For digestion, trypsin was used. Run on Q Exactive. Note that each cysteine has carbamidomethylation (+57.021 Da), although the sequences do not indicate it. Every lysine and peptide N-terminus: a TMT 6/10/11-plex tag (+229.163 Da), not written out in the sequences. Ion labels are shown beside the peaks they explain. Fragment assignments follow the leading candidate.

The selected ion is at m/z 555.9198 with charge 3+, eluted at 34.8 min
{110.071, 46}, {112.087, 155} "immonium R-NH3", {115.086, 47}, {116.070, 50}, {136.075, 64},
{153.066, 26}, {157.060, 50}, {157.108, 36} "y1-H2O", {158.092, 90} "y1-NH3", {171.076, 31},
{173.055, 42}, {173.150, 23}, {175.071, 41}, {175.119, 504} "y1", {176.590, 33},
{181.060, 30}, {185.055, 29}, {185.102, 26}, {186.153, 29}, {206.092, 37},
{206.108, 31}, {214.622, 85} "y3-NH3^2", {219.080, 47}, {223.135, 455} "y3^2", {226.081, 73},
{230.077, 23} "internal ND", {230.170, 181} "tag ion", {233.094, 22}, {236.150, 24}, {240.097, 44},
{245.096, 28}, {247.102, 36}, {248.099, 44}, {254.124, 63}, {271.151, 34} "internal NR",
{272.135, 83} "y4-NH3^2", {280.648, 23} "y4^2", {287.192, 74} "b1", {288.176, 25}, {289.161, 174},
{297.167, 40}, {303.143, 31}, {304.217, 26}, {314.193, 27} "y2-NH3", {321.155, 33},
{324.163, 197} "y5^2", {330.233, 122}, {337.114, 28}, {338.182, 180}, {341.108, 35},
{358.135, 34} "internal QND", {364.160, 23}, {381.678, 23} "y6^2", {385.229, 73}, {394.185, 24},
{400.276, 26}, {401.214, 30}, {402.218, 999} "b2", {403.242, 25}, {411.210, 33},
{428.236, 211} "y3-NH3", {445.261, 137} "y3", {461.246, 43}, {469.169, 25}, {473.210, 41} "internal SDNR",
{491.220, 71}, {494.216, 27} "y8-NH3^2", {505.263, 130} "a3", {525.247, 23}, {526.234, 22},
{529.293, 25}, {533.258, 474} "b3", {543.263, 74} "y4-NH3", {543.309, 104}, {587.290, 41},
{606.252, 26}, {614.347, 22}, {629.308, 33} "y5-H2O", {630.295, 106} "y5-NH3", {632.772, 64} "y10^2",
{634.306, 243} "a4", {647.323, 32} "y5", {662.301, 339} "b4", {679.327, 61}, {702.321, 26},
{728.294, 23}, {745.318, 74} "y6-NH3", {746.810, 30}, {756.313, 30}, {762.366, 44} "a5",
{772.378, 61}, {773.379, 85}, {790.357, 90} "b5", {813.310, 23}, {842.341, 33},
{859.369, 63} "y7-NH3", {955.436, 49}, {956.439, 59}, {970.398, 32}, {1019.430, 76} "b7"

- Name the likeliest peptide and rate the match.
  1. GDMEQNDSDNRR (near certain, 99%)

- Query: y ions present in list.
  y1, y3, y4, y5, y6 and y10.

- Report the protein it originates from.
  Ras GTPase-activating protein-binding protein 2 (G3BP2, Q9UN86), residues 312 to 323.